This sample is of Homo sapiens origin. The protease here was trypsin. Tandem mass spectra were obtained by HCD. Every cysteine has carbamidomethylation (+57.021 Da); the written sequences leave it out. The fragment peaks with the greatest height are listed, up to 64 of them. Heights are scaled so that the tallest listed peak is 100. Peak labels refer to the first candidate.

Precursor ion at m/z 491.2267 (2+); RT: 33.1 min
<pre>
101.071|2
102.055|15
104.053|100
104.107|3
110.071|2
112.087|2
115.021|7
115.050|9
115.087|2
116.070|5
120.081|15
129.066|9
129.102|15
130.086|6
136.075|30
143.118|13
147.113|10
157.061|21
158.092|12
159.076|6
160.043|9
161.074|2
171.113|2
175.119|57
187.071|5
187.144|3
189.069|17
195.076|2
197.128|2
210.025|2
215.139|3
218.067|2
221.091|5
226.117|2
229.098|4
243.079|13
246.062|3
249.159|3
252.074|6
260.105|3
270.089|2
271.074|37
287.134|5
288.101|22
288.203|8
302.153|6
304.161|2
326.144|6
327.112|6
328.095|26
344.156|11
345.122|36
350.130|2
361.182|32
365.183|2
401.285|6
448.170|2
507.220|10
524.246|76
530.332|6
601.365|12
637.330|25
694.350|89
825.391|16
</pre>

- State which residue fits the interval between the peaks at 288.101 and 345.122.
  Observed 57.021, residue mass 57.021, matched to glycine (G).

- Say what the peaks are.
  - 175.119: y(1)
- 304.161: y(2)
- 361.182: y(3)
- 524.246: y(4)
- 637.330: y(5)
- 694.350: y(6)
- 825.391: y(7)
- 157.061: b(1)
- 288.101: b(2)
- 345.122: b(3)
- 158.092: y(1)-NH3
- 287.134: y(2)-NH3
- 344.156: y(3)-NH3
- 507.220: y(4)-NH3
- 270.089: b(2)-H2O
- 271.074: b(2)-NH3
- 327.112: b(3)-H2O
- 328.095: b(3)-NH3
- 129.066: a(1)
- 260.105: a(2)
- 143.118: int GL-CO
- 159.076: int GE-CO
- 161.074: int MG-CO
- 171.113: int GL
- 187.071: int GE
- 189.069: int MG
- 221.091: int YG
- 302.153: int MGL
- 102.055: immonium E
- 104.053: immonium M
- 112.087: immonium R-NH3
- 136.075: immonium Y

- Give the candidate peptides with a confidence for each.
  {"(+42.01)-NMGLYGER": "firm"}

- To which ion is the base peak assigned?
  It is immonium M at m/z 104.053: the immonium ion of methionine.

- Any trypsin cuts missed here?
  None were missed.

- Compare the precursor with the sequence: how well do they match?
  The error is +0.3 ppm relative to the theoretical m/z of 491.2266.

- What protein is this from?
  Aspartate aminotransferase, mitochondrial (GOT2, P00505), residues 280 to 287.